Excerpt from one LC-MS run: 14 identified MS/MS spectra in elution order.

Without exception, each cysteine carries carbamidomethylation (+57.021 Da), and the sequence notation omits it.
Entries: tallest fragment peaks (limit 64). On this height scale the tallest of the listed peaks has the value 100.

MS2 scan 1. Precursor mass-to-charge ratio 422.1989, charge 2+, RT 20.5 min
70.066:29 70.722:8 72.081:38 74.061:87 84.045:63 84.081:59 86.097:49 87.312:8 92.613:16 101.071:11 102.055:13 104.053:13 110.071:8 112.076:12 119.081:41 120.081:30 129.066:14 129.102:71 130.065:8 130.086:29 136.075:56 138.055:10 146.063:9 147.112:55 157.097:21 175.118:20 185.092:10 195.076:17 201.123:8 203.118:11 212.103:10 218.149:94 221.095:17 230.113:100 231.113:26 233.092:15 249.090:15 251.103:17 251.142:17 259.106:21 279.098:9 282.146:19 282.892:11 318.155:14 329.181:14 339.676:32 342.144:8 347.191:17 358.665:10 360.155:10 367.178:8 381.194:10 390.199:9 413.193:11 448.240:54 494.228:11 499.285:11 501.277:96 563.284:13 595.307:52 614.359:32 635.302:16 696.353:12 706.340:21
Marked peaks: 147.112 = y1 +K; 218.149 = y2 +A; 347.191 = y3 +E; 448.240 = y4 +T; 595.307 = y5 +F; 696.353 = y6 +T; 249.090 = b2 +M[+15.9949]T; 129.102 = y1-H2O; 130.086 = y1-NH3; 201.123 = y2-NH3; 329.181 = y3-H2O; 339.676 = y6-H2O(2+); 185.092 = b2-CH4SO; 221.095 = a2; 390.199 = precursor-CH4SO(2+); 413.193 = precursor-H2O(2+); 74.061 = imm(T); 84.045 = imm(E-H2O); 84.081 = imm(K-NH3); 102.055 = imm(E); 104.053 = imm(M); 120.081 = imm(F)
Plausible peptides:
1. M[+15.9949]TFTEAK (confidence 0.99)
Explained intensity: 46%; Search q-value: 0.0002; Order taken from the database: none

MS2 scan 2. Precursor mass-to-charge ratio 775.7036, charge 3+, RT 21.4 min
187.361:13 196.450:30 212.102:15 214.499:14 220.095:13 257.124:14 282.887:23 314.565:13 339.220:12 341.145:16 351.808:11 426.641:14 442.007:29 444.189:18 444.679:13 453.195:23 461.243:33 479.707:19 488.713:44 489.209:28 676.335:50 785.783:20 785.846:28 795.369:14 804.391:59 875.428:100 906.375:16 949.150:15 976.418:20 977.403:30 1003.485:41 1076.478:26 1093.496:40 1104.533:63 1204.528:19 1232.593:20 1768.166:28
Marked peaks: 461.243 = y4; 676.335 = y6 +SQ; 804.391 = y7 +Q; 875.428 = y8 +A; 1003.485 = y9 +Q; 1104.533 = y10 +T; 1232.593 = y11 +Q; 257.124 = b2 +QQ; 1093.496 = b10; 453.195 = b8-H2O(2+); 976.418 = b9-H2O; 977.403 = b9-NH3; 488.713 = b9-H2O(2+); 489.209 = b9-NH3(2+); 1076.478 = b10-NH3; 1204.528 = b11-NH3
Plausible peptides:
1. QQQHGEQSAVQTQAQSQGQTR (confidence 0.90)
Explained intensity: 62%; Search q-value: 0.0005; Order taken from the database: Q3-V10, S16-Q17, G18-R21

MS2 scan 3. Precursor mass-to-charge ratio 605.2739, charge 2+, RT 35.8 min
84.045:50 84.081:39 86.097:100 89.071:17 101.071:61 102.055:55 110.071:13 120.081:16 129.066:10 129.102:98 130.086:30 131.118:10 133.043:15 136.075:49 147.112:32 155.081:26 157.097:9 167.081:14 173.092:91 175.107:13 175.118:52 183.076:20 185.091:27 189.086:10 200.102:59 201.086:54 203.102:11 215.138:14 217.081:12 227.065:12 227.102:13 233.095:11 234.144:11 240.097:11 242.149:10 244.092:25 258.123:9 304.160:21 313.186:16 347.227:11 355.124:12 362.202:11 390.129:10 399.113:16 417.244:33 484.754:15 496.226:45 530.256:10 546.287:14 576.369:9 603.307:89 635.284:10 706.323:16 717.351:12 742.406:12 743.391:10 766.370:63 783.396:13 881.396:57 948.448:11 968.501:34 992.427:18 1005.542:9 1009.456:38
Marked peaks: 175.118 = y1 +R; 304.160 = y2 +E; 417.244 = y3 +L; 546.287 = y4 +E; 603.307 = y5 +G; 766.370 = y6 +Y; 881.396 = y7 +D; 1009.456 = y8 +Q; 201.086 = b2 +AE; 992.427 = y8-NH3; 496.226 = y8-H2O(2+); 183.076 = b2-H2O; 173.092 = a2; 244.092 = internal-QD; 84.045 = imm(E-H2O); 86.097 = imm(L/I); 101.071 = imm(Q); 102.055 = imm(E); 136.075 = imm(Y)
Plausible peptides:
1. AEQDYGELER (confidence 0.99)
Explained intensity: 54%; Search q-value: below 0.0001; Order taken from the database: A1-E2

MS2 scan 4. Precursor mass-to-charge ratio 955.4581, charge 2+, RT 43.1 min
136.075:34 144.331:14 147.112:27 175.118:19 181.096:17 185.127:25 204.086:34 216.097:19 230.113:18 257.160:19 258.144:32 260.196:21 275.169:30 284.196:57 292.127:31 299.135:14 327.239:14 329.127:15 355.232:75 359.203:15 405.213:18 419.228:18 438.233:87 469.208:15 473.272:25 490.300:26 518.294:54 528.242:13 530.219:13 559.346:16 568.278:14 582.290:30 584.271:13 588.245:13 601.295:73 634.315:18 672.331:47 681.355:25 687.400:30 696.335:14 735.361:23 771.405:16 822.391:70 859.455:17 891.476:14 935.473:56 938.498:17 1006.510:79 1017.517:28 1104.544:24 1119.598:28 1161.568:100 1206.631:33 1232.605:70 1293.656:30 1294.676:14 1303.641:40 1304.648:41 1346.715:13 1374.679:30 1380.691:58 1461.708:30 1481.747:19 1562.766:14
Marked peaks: 175.118 = y1 +R; 359.203 = y3 +SP; 634.315 = y6 +STS; 735.361 = y7 +T; 822.391 = y8 +S; 935.473 = y9 +L; 1006.510 = y10 +A; 1119.598 = y11 +L; 1206.631 = y12 +S; 1293.656 = y13 +S; 1380.691 = y14 +S; 1481.747 = y15 +T; 530.219 = b5
Plausible peptides:
1. AENNTSSSLALSTSTSSPR (confidence 0.99)
Explained intensity: 24%; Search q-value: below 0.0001; Order taken from the database: A1-N4, S14-S16, S17-P18

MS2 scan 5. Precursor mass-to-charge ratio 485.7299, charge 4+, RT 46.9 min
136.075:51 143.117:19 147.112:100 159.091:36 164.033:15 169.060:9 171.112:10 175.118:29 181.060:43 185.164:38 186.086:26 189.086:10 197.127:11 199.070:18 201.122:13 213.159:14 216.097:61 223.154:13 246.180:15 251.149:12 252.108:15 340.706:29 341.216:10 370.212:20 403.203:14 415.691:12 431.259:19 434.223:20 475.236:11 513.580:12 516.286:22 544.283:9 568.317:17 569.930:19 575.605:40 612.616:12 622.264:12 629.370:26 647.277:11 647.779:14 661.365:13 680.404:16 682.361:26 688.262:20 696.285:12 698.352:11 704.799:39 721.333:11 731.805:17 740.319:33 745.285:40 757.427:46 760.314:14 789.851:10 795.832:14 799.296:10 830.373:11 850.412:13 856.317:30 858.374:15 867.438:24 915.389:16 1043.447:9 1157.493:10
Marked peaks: 147.112 = y1 +K; 246.180 = y2 +V; 431.259 = y4 +NA; 568.317 = y5 +H; 682.361 = y6 +N; 867.438 = y8 +GQ; 434.223 = y8(2+); 475.236 = y13(3+); 513.580 = y14(3+) +D; 575.605 = y15(3+) +W; 216.097 = b2 +SQ; 850.412 = y8-NH3; 199.070 = b2-NH3; 159.091 = imm(W)
Plausible peptides:
1. SQWDRDDGLGQNHNAVK (confidence 0.99)
Explained intensity: 31%; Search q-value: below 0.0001; Order taken from the database: S1-Q2, R5-L9, G10-Q11, N14-A15

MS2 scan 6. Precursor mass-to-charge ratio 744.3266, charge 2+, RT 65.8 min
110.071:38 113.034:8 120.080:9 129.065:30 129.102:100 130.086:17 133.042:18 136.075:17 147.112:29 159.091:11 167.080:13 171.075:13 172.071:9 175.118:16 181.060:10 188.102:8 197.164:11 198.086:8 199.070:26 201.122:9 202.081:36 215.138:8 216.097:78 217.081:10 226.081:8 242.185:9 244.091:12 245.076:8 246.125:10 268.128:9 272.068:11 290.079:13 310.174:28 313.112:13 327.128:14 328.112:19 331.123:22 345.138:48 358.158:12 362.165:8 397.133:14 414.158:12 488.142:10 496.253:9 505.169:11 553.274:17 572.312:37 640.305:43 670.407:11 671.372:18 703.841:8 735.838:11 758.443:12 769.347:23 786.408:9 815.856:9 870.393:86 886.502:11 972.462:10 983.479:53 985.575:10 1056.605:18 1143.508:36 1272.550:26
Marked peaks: 147.112 = y1 +K; 310.174 = y2 +Y; 496.253 = y3 +W; 553.274 = y4 +G; 640.305 = y5 +S; 769.347 = y6 +E; 870.393 = y7 +T; 983.479 = y8 +I; 1143.508 = y9 +C; 1272.550 = y10 +E; 216.097 = b2 +TN; 345.138 = b3 +E; 505.169 = b4 +C; 129.102 = y1-H2O; 130.086 = y1-NH3; 198.086 = b2-H2O; 199.070 = b2-NH3; 327.128 = b3-H2O; 328.112 = b3-NH3; 488.142 = b4-NH3; 188.102 = a2; 215.138 = internal-IT; 217.081 = internal-ES; 226.081 = internal-NE-H2O; 244.091 = internal-NE; 272.068 = internal-EC-H2O; 290.079 = internal-EC; 133.042 = imm(C(cam)); 136.075 = imm(Y); 159.091 = imm(W)
Plausible peptides:
1. TNECITESGWYK (confidence 0.99)
Explained intensity: 62%; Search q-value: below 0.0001; Order taken from the database: T1-N2

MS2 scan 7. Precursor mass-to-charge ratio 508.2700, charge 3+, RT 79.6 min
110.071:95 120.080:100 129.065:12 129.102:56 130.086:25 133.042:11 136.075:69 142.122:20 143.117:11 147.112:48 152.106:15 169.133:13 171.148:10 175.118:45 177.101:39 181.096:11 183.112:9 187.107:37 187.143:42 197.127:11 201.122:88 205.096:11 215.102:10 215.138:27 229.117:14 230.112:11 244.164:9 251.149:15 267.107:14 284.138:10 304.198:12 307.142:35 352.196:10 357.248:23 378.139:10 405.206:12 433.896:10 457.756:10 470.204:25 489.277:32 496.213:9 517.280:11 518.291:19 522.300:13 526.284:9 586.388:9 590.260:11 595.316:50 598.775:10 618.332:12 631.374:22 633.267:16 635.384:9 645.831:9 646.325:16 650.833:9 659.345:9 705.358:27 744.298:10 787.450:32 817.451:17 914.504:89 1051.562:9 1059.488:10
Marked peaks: 175.118 = y1 +R; 405.206 = y3 +TE; 518.291 = y4 +L; 631.374 = y5 +L; 817.451 = y6 +W; 914.504 = y7 +P; 457.756 = y7(2+); 1051.562 = y8 +H; 526.284 = y8(2+); 705.358 = y11(2+) +TQE; 215.138 = b2 +LT; 517.280 = y8-H2O(2+); 645.831 = y10-H2O(2+); 646.325 = y10-NH3(2+); 197.127 = b2-H2O; 187.143 = a2; 496.213 = internal-TQEH; 110.071 = imm(H)
Plausible peptides:
1. LTQEHPWLLTER (confidence 0.99)
Explained intensity: 32%; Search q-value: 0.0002; Order taken from the database: Q3-E4, T10-E11
Looks chimeric with: LTLHGLQQYYCK (3+), giving 147.112 = y1; 307.142 = y2; 470.204 = y3; 522.300 = b5; 633.267 = y4; 635.384 = b6; 1059.488 = y8

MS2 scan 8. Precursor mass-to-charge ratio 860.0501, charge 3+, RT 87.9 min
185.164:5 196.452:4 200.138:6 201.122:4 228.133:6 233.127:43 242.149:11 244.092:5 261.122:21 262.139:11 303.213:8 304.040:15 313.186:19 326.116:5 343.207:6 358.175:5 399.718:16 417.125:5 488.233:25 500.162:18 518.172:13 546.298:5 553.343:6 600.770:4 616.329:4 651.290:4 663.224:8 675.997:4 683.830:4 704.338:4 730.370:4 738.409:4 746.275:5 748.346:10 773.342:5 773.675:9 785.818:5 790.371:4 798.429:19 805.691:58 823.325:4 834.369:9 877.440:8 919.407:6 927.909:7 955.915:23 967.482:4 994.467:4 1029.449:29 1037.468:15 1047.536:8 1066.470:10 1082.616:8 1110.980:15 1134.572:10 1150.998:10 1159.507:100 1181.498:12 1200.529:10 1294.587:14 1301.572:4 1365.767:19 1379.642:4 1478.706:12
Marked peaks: 343.207 = y3 +PAR; 798.429 = y7; 399.718 = y7(2+); 683.830 = y13(2+); 748.346 = y14(2+) +E; 834.369 = y16(2+) +GD; 955.915 = y19(2+) +GGE; 1029.449 = y20(2+) +F; 1110.980 = y21(2+) +Y; 1159.507 = y22(2+) +P; 773.342 = y22(3+); 805.691 = y23(3+) +P; 261.122 = b2 +YP; 358.175 = b3 +P; 1150.998 = y22-NH3(2+); 233.127 = a2; 244.092 = internal-EN; 773.675 = y22(3+)+i
Plausible peptides:
1. YPPYFGGEGDENQGGPDQGNRPAR (confidence 0.90)
Explained intensity: 51%; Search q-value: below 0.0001; Order taken from the database: G6-E8, G9-D10, N12-D17, Q18-R21, P22-R24

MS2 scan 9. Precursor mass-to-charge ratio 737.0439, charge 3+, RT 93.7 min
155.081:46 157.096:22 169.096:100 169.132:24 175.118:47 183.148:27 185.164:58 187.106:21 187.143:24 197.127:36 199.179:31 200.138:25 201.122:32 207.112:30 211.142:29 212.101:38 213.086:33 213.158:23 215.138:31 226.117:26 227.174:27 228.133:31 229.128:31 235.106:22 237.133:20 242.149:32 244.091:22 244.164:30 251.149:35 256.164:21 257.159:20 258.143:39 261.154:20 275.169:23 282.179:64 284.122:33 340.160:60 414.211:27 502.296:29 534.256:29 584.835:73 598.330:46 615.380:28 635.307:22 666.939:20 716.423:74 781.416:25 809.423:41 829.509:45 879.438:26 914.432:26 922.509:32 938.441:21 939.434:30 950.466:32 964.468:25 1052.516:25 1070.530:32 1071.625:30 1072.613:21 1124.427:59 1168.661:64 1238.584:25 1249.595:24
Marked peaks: 275.169 = y2 +QK; 502.296 = y4 +NI; 615.380 = y5 +L; 716.423 = y6 +T; 829.509 = y7 +I; 1168.661 = y11; 584.835 = y11(2+); 257.159 = y2-H2O; 258.143 = y2-NH3
Plausible peptides:
1. SGYSSTGSSGGLPGGQITLNIQK (confidence 0.90)
Explained intensity: 18%; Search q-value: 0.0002; Order taken from the database: S1-L12, P13-Q16, N20-I21, Q22-K23

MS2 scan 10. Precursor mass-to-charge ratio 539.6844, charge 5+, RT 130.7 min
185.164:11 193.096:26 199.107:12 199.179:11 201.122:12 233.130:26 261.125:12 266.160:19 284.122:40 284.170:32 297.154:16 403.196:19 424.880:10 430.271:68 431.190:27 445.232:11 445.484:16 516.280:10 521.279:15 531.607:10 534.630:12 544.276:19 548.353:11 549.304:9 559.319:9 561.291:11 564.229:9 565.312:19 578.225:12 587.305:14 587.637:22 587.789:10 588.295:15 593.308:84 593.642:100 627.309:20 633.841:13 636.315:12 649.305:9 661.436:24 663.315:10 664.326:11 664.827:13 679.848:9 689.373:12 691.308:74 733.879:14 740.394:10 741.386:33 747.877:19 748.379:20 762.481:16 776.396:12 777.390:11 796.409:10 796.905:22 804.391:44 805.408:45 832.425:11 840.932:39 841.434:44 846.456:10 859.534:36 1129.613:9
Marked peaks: 284.170 = y2 +HK; 1129.613 = y9; 565.312 = y9(2+); 633.841 = y10(2+) +H; 741.386 = y12(2+) +SQ; 805.408 = y13(2+) +Q; 840.932 = y14(2+) +A; 593.308 = y15(3+) +P; 261.125 = b2 +M[+15.9949]I; 691.308 = b6; 804.391 = b7 +L; 266.160 = y2-H2O; 796.409 = y13-H2O(2+); 796.905 = y13-NH3(2+); 832.425 = y14-NH3(2+); 627.309 = b6-CH4SO; 740.394 = b7-CH4SO; 233.130 = a2; 663.315 = a6; 776.396 = a7; 284.122 = internal-PAD; 297.154 = internal-PAQ; 431.190 = internal-PADF; 544.276 = internal-PADFL; 649.305 = internal-PAQSQH; 593.642 = y15(3+)+i; 841.434 = y14(2+)+i
Plausible peptides:
1. M[+15.9949]IPADFLIPAQSQHPIRDNLHHK (confidence 0.90)
Explained intensity: 58%; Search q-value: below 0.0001; Order taken from the database: M1-I2, P3-F6, S12-Q13, P15-H21, H22-K23

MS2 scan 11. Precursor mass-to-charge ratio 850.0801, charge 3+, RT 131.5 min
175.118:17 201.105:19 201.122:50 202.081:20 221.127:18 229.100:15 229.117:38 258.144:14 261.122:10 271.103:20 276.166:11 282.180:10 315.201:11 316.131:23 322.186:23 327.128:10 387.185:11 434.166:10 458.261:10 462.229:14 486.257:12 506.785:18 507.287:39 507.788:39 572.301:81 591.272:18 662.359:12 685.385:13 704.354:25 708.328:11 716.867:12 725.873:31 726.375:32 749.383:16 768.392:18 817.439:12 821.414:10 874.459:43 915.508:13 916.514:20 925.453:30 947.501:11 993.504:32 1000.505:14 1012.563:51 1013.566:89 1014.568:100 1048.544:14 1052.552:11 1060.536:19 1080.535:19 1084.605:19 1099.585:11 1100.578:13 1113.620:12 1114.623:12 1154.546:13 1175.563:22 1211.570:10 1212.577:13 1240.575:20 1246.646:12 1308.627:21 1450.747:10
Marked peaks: 749.383 = y7; 993.504 = y9 +PF; 1080.535 = y10 +S; 1211.570 = y11 +M; 1308.627 = y12 +P; 925.453 = b9; 1240.575 = b12 +PMS; 258.144 = a3; 1212.577 = a12
Plausible peptides:
1. SPTRPAPMSPMSPMSPFSPLSSMK (confidence 0.90)
Explained intensity: 12%; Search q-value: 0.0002; Order taken from the database: S1-S9, P10-S12, P16-F17, S18-K24
Looks chimeric with: YPALTKPENEDIDWGLLEGETR (3+), giving 175.118 = y1; 261.122 = b2; 276.166 = y2; 462.229 = y4; 591.272 = y5; 704.354 = y6; 817.439 = y7; 874.459 = y8; 1060.536 = y9; 1175.563 = y10

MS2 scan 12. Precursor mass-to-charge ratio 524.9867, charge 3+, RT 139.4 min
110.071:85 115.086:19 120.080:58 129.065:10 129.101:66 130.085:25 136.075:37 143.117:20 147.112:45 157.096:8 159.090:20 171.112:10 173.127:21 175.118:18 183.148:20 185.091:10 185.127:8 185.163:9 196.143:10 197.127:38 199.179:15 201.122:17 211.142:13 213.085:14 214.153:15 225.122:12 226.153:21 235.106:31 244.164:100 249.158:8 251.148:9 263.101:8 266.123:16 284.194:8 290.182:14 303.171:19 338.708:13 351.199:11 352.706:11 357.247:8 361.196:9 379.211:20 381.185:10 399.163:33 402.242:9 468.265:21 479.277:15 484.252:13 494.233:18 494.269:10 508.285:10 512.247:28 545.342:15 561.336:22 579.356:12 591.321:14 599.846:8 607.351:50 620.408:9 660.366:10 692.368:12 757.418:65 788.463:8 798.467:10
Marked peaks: 147.112 = y1 +K; 244.164 = y2 +P; 357.247 = y3 +I; 798.467 = y7; 468.265 = y8(2+) +H; 129.101 = y1-H2O; 130.085 = y1-NH3; 226.153 = y2-H2O; 225.122 = b2-NH3; 620.408 = b6-H2O; 479.277 = b9-H2O(2+); 599.846 = b11-H2O(2+); 214.153 = a2; 284.194 = internal-LGL; 110.071 = imm(H)
Plausible peptides:
1. QLGLLLHEAIQIPK (confidence 0.90)
Explained intensity: 34%; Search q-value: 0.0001; Order taken from the database: Q1-L6, E8-Q11

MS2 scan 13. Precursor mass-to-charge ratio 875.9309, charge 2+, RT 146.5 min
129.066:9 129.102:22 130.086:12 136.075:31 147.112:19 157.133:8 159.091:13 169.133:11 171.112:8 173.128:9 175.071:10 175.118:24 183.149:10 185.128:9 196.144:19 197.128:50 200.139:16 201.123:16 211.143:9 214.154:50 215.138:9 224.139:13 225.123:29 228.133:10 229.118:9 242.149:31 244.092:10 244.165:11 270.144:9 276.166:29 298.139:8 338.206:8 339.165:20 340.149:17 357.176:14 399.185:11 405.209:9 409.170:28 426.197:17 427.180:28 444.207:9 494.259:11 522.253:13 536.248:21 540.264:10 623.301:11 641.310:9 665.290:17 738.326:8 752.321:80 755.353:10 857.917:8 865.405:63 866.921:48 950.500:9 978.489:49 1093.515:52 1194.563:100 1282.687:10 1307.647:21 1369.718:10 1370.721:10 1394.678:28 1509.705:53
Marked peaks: 175.118 = y1 +R; 276.166 = y2 +T; 405.209 = y3 +E; 536.248 = y4 +M; 665.290 = y5 +E; 752.321 = y6 +S; 865.405 = y7 +L; 978.489 = y8 +L; 1093.515 = y9 +D; 1194.563 = y10 +T; 1307.647 = y11 +L; 1394.678 = y12 +S; 1509.705 = y13 +D; 755.353 = y13(2+); 242.149 = b2 +QL; 357.176 = b3 +D; 444.207 = b4 +S; 224.139 = b2-H2O; 225.123 = b2-NH3; 339.165 = b3-H2O; 340.149 = b3-NH3; 426.197 = b4-H2O; 427.180 = b4-NH3; 540.264 = b5-NH3; 641.310 = b6-NH3; 214.154 = a2; 866.921 = precursor-H2O(2+); 173.128 = internal-SL-CO; 197.128 = internal-LT-H2O; 201.123 = internal-SL; 215.138 = internal-LT; 229.118 = internal-LD
Plausible peptides:
1. QLDSLTDLLSEMETR (confidence 0.99)
Explained intensity: 71%; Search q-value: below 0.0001; Order taken from the database: Q1-L2

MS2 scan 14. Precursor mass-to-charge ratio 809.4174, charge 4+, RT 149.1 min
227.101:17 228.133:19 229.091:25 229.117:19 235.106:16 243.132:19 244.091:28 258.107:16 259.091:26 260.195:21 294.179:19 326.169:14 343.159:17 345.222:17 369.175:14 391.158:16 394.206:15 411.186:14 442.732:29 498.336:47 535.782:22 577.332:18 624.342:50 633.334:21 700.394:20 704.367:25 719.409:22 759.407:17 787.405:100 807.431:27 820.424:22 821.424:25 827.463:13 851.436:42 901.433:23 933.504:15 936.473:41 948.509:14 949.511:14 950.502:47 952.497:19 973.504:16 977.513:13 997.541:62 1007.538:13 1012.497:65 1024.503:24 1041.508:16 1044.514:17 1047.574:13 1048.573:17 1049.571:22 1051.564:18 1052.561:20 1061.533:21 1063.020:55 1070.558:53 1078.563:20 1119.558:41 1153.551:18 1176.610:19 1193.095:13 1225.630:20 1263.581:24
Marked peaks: 260.195 = y2 +LK; 827.463 = y7; 1012.497 = y17(2+); 1063.020 = y18(2+) +T; 1119.558 = y19(2+) +I; 624.342 = b6; 787.405 = b7 +Y; 394.206 = b7(2+); 442.732 = b8(2+) +P; 997.541 = b9 +L; 759.407 = a7; 369.175 = internal-PAAE
Plausible peptides:
1. VRPAAEYPLITPNEDRDVLEEFSSFVLK (confidence 0.90)
Explained intensity: 30%; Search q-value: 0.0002; Order taken from the database: V1-E6, P12-E21, F22-V26, L27-K28

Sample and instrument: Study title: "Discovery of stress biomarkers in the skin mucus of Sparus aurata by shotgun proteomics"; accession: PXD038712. The sample analysed here came from Sparus aurata. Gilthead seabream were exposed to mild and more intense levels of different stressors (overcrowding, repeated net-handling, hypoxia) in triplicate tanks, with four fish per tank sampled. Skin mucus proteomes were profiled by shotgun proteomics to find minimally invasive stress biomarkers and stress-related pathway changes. Conditions of this sample: material: skin mucus; treatment: hypoxia. Enzyme used for proteolysis: trypsin. Acquired on Q Exactive.